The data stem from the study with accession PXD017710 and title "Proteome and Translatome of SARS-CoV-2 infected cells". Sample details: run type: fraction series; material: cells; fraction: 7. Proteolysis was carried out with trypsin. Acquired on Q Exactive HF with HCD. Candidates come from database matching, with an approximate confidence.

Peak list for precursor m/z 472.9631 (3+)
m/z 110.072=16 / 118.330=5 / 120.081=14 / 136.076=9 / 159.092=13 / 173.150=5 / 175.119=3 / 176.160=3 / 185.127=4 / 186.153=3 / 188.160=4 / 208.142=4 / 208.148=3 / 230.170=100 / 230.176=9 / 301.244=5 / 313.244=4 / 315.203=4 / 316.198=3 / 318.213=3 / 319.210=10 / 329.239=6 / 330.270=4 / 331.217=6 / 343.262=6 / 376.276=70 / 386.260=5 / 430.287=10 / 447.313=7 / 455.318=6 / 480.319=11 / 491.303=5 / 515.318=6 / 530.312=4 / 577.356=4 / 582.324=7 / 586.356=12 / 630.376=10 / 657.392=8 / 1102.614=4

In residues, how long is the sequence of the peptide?
Residues: 8.

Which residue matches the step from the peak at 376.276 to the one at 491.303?
They sit 115.027 apart, and that matches aspartate (D) (residue mass 115.027).

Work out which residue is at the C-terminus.
Lysine, i.e. K.

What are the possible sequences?
[+229.1629]-VWAAIRDK[+229.1629] [99%]

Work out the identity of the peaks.
159.092 = W immonium; 230.170 = whole tag; 301.244 = a_1; 315.203 = y_3-H2O^2; 329.239 = b_1; 376.276 = y_1; 491.303 = y_2; 515.318 = b_2; 586.356 = b_3; 630.376 = y_3-NH3; 657.392 = b_4